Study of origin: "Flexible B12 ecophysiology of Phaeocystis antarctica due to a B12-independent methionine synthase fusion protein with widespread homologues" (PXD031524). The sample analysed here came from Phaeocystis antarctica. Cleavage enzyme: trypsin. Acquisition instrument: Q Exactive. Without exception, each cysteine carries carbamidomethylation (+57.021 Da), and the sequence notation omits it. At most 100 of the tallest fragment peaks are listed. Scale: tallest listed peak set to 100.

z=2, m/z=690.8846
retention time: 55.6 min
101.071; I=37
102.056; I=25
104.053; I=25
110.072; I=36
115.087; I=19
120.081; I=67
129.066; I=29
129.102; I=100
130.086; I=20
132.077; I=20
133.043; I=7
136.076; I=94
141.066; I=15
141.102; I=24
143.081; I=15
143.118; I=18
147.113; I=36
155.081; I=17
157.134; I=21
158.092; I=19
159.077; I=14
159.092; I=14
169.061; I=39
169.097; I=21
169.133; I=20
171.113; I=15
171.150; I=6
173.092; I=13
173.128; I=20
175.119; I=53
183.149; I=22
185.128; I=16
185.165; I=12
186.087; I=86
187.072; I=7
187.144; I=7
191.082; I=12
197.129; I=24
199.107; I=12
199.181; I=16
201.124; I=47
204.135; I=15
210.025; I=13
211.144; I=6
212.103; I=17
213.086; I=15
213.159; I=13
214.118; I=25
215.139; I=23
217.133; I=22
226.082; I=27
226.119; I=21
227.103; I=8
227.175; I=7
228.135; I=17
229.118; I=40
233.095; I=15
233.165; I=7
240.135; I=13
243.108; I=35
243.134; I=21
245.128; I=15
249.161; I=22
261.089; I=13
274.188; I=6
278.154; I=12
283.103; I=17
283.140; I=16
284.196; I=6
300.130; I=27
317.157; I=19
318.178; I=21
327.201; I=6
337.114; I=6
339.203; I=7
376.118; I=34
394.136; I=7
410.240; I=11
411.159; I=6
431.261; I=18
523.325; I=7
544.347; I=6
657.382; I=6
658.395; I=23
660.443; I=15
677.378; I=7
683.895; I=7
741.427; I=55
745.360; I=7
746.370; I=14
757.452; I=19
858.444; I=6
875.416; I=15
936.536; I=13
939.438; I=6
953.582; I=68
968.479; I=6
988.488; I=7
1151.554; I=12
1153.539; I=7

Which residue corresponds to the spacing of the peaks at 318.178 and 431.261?
The gap comes to 113.083. The residue that fits is leucine or isoleucine (L/I), residue mass 113.084.

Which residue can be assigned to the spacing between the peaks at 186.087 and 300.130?
Between the peaks lies a gap of 114.043, matching asparagine (N), for which the residue mass is 114.043.

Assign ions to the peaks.
y1 147.11 | y2 204.14 | y3 318.18 | y4 431.26 | y5 544.35 | y6 658.40 | y7 757.45 | y9 953.58 | b2 186.09 | b3 300.13 | y1-H2O 129.10 | y1-NH3 130.09 | b2-NH3 169.06 | b3-NH3 283.10 | b4-NH3 411.16 | a2 158.09 | internal VNL 327.20 | internal PVVN 410.24 | internal PVVNL 523.33 | imm. Q 101.07

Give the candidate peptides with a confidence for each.
GQNQPVVNLLNGK
Assignment confidence: very strong, 99%

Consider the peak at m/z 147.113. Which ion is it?
That's y1 at m/z 147.113, in other words the last residue (K), charge 1+.

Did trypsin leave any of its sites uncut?
No site was missed.

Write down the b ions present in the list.
b2 and b3.

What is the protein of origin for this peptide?
Carbamoyl phosphate synthase ATP-binding domain-containing protein (PANT1444_LOCUS1868, A0A7S0DZ91), residues 314 to 326.